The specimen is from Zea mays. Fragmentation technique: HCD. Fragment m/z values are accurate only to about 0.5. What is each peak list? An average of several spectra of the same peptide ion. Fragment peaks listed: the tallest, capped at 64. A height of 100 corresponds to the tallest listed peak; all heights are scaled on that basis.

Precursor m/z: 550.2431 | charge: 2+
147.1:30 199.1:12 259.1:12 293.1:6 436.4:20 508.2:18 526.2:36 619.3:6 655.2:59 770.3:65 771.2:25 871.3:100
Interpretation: EVTDEEYSK
Certainty: high, 99%
Theoretical neutral mass: 1098.4717 Da
Bonds covered: 5 of 8
Stretches of unproven order: E1-V2, E6-S8
Ion assignments: 147.1 = y1, 436.4 = y7^2, 508.2 = y4-18, 526.2 = y4, 655.2 = y5, 770.3 = y6, 771.2 = y6 iso1, 871.3 = y7